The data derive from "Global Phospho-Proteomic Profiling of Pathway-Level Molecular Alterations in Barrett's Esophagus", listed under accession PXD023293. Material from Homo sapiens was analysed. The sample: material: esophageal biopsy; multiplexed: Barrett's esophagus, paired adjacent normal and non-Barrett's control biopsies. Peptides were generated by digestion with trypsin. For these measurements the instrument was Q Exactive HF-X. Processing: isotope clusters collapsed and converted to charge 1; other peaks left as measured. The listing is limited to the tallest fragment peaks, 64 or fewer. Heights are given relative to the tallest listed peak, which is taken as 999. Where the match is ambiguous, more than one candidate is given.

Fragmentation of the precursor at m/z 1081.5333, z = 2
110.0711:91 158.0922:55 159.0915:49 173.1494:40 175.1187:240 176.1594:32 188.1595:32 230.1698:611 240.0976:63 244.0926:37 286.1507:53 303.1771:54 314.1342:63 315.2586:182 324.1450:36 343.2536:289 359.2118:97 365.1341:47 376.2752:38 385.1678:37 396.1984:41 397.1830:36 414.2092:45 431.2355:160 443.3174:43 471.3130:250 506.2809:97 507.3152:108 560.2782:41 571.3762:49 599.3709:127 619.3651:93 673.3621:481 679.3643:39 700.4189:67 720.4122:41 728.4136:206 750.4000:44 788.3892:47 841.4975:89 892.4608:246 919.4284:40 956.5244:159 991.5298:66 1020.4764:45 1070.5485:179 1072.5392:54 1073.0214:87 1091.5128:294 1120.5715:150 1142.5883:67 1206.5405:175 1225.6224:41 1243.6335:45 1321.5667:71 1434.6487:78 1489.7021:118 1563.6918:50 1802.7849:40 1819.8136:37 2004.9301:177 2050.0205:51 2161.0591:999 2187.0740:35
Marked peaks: {"175.1187": "y1 +R", "303.1771": "y2 +Q", "431.2355": "y3 +Q", "560.2782": "y4 +E", "673.3621": "y5 +L", "788.3892": "y6 +D", "919.4284": "y7 +M", "1020.4764": "y8 +T", "1091.5128": "y9 +A", "1206.5405": "y10 +D", "1321.5667": "y11 +D", "1434.6487": "y12 +L", "1563.6918": "y13 +E", "1819.8136": "y15 +QQ", "343.2536": "b1 +(tmt)-L", "471.3130": "b2 +Q", "599.3709": "b3 +Q", "728.4136": "b4 +E", "841.4975": "b5 +L", "956.5244": "b6 +D", "1142.5883": "b8 +DA", "1243.6335": "b9 +T", "1489.7021": "b11 +MD", "158.0922": "y1-NH3", "286.1507": "y2-NH3", "414.2092": "y3-NH3", "1802.7849": "y15-NH3", "1225.6224": "b9-H2O", "315.2586": "a1", "443.3174": "a2", "571.3762": "a3", "700.4189": "a4", "1073.0214": "precursor-NH3²⁺", "230.1698": "whole tag"}
Match: (tmt)-LQQELDDATMDLEQQR, 99%
Calculated monoisotopic mass: 2161.0524 Da
Explained intensity: 59%
Source protein: Myosin-14 (MYH14, Q7Z406)
Species: Homo sapiens